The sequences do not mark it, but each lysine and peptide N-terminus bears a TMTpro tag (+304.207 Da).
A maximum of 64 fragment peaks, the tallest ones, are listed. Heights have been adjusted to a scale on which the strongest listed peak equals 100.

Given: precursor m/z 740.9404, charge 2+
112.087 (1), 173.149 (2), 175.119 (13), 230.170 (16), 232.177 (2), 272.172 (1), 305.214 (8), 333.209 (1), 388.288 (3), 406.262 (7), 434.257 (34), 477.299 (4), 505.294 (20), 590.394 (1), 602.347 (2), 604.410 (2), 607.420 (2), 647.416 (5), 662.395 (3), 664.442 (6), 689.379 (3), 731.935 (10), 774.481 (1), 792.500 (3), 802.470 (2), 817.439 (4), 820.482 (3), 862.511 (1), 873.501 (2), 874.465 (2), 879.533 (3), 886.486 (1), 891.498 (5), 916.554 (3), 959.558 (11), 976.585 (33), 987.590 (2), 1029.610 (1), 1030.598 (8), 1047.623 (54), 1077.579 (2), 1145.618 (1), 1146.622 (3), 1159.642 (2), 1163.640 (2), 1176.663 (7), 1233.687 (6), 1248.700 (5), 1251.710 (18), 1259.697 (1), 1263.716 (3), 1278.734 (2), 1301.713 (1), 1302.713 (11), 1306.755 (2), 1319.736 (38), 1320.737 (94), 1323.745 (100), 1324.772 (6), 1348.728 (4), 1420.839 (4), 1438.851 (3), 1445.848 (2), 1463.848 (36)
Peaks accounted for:
175.119,y1 +R
607.420,y2 +K
664.442,y3 +G
792.500,y4 +Q
879.533,y5 +S
976.585,y6 +P
1047.623,y7 +A
434.257,b1 +E
505.294,b2 +A
602.347,b3 +P
689.379,b4 +S
817.439,b5 +Q
874.465,b6 +G
1306.755,b7 +K
590.394,y2-NH3
647.416,y3-NH3
862.511,y5-NH3
959.558,y6-NH3
1029.610,y7-H2O
1030.598,y7-NH3
406.262,a1
477.299,a2
731.935,prec-H2O^2
802.470,internal PSQGK
112.087,imm. R-NH3
305.214,whole tag
Candidates, best first:
- EAPSQGKR | 99%
Elemental formula: C51[13C]14H111N15[15N]4O19
Error: +0.5 ppm
Share of listed intensity explained: 38%
Bond coverage: 7 of 7
Order not shown by the fragments: none

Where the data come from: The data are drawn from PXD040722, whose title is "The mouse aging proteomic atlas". Organism of origin: Mus musculus. Sample conditions: strain: C57BL/6J; genotype: wild type; mixed in run: ages 6, 15, 24 and 30 months. Protease: trypsin. Acquired on Orbitrap Fusion Lumos.